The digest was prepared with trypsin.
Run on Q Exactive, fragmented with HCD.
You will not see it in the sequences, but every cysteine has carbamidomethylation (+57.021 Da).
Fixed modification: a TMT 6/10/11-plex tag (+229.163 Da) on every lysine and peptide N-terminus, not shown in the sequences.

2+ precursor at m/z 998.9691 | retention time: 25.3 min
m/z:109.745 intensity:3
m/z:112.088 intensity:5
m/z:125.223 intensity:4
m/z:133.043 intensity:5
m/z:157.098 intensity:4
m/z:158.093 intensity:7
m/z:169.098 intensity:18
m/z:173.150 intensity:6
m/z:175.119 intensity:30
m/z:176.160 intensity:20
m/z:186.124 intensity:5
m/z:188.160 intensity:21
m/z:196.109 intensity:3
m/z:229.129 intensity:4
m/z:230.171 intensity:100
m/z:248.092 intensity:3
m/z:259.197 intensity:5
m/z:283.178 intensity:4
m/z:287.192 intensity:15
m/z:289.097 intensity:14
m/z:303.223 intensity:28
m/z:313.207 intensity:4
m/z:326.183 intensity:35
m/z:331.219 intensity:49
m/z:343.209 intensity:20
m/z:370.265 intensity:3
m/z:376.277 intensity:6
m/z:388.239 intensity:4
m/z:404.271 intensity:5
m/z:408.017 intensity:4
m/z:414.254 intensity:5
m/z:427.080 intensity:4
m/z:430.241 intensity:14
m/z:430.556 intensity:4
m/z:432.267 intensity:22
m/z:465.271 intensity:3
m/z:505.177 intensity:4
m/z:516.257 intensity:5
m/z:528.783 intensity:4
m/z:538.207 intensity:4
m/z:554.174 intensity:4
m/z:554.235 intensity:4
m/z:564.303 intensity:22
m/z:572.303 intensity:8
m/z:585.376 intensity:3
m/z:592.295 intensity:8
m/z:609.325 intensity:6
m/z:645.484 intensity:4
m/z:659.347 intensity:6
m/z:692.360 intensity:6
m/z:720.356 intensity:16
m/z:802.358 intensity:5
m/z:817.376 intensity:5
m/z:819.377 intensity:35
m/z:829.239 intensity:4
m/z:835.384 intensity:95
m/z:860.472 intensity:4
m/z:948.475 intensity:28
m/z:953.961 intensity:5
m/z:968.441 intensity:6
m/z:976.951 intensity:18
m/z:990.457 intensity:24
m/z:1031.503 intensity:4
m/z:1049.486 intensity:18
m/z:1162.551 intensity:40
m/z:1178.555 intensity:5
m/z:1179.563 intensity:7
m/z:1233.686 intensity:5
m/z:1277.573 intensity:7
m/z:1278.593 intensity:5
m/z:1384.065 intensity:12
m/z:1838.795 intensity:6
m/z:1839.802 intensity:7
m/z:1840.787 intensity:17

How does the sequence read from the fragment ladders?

With m/z 998.9691 and charge 2+, the precursor has a neutral mass of 1995.924 Da.

Series: y; read from: C-terminus; start: water plus a proton (19.018):
y1 175.119: +156.101 = R
y3 343.209: +168.090 = tentatively A + P, order unknown
y4 430.241: +87.032 = S
y6 659.347: +229.106 = tentatively Q + T, order unknown
y7 819.377: +160.030 = C(+57.02)
y? 1162.551: +343.174 = a gap of unknown composition
y? 1277.573: +115.022 = D
MH+ - last y ion: 719.36 = a gap of unknown composition

The b ions, taken from the N-terminus, build up from a proton (1.007):
b1 331.219: +330.212 = T with the terminal +229.16
b2 432.267: +101.048 = T
b3 592.295: +160.028 = C(+57.02)
b4 720.356: +128.061 = Q
b5 835.384: +115.028 = D
b6 948.475: +113.091 = L/I
b8 1178.555: +230.080 = tentatively E + T, order unknown

Reading, N- to C-terminus: TTCQDL(230.080 Da)C(229.106 Da)S(168.090 Da)R (unresolved stretches are given as masses). I and L are not distinguished.

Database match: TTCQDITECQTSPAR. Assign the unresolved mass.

- TE: calculated 230.090, observed 230.080
- QT: calculated 229.106, observed 229.106
- PA: calculated 168.090, observed 168.090
Peptide mass: 1995.919 Da (calculated).

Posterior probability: 99%
Peak labels: Imm-R-NH3 = 112.09 | Imm-C(cam) = 133.04 | y1-NH3 = 158.09 | internal-PA = 169.10 | y1 = 175.12 | y2-NH3 = 229.13 | cleaved tag = 230.17 | internal-CQ = 289.10 | a1 = 303.22 | y3-NH3 = 326.18 | b1 = 331.22 | y3 = 343.21 | a2 = 404.27 | b2-H2O = 414.25 | y4 = 430.24 | b2 = 432.27 | a3 = 564.30 | b3 = 592.30 | y6 = 659.35 | a4 = 692.36 | b4 = 720.36 | y7-NH3 = 802.36 | b5-H2O = 817.38 | y7 = 819.38 | b5 = 835.38 | b6 = 948.48 | precursor-NH3++ = 990.46 | b7-H2O = 1031.50 | y10 = 1162.55 | b8 = 1178.56 | b8 isotope = 1179.56 | y11 = 1277.57